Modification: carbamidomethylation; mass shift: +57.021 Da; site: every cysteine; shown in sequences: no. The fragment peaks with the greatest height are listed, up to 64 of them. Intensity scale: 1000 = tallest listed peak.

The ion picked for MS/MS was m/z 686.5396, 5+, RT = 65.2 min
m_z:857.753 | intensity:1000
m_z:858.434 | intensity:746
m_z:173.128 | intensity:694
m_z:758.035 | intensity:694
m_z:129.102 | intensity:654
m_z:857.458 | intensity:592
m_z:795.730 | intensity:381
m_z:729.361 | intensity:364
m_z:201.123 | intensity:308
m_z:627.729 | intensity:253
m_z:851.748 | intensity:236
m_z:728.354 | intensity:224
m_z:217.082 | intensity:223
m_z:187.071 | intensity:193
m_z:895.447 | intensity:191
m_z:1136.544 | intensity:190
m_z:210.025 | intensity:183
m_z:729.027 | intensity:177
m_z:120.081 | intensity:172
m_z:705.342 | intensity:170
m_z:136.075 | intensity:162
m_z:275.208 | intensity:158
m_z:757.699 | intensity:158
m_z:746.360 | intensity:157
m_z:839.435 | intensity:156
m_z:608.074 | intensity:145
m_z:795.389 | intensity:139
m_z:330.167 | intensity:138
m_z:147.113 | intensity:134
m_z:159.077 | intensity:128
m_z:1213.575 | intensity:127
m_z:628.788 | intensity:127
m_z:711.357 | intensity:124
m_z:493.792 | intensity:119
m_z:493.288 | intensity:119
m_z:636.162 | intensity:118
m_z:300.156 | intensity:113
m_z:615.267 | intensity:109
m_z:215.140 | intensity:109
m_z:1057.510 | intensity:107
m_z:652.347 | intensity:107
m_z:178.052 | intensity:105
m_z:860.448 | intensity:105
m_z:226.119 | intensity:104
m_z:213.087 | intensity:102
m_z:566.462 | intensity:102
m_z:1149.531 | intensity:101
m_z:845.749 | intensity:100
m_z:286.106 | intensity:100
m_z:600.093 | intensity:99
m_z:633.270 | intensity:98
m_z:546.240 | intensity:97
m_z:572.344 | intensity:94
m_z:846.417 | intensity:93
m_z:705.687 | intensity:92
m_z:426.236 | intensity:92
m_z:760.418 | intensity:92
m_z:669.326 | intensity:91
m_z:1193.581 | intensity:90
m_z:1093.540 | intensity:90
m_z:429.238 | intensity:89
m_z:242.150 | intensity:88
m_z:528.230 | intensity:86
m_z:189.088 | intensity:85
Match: SLSESELIGELSADFDRSTYQDKPSTPAEKK
Chance of being right: 90%
Modified residues: none | Explained intensity: 35% | Bond coverage: 11 of 30 | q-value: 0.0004 | Protein: Calpastatin (Cast, P51125) | Position in protein: 442-472 | Neutral mass: 3427.662 Da | Stretches of unproven order: S1-L2, S3-E6, I8-E10, S12-D22, S25-T26, P27-E29
Identified fragments: 147.113 [y1] | 275.208 [y2] | 572.344 [y5] | 760.418 [y7] | 429.238 [y8^2+] | 493.288 [y9^2+] | 757.699 [y20^3+] | 795.389 [y21^3+] | 201.123 [b2] | 633.270 [b6] | 746.360 [b7] | 129.102 [y1-H2O] | 615.267 [b6-H2O] | 728.354 [b7-H2O] | 173.128 [a2] | 300.156 [IGE internal] | 330.167 [LSE internal] | 426.236 [PAEK internal] | 120.081 [imm F] | 136.075 [imm Y] | 493.792 [y9^2+ 13C] | 795.730 [y21^3+ 13C]

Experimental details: Source organism: Mus musculus. Experimental condition: material: keratinocytes; genotype: Cre-inducible TurboID-MAP3K1 transgenic. Digestion of the proteins employed trypsin. Fragment spectra were generated by HCD and measured on Orbitrap Eclipse.